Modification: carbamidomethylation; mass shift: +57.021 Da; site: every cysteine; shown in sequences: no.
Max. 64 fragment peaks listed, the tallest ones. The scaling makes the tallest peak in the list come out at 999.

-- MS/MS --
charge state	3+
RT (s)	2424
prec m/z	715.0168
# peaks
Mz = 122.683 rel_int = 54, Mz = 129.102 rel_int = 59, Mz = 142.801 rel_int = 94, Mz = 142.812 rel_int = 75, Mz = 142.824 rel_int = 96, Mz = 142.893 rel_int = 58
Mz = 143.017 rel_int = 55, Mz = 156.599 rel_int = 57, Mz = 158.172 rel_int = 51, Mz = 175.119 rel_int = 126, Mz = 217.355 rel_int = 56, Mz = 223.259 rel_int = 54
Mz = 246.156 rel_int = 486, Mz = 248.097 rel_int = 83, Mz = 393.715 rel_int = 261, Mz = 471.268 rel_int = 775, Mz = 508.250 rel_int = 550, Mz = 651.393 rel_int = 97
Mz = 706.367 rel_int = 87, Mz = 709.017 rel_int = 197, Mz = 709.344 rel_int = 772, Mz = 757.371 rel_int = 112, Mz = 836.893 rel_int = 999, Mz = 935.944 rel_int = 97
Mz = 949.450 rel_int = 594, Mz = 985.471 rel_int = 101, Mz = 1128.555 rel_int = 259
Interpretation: RKADGPPGPHDGGDRPSAEAR
Probability: 90%
Modified residues: none
Calculated mass: 2142.0315 Da
Matched intensity: 81%
Order taken from the database: R1-D4, G5-D11, G12-D14, P16-E19
Peak assignments:
- y1, 175.119
- y2, 246.156
- y7^2, 393.715
- b4, 471.268
- y10^2, 508.250
- prec-H2O^3, 709.017
- prec-NH3^3, 709.344
- b15^2, 757.371
- y17^2, 836.893
- b19^2, 949.450
- b11, 1128.555

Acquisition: The material is from Homo sapiens. Conditions of this sample: strain: HEK293T; material: cells; extract: FLAG pull-down of PP7-tagged RNA. Proteolysis was carried out with trypsin. Spectra were recorded on Orbitrap Fusion using HCD fragmentation.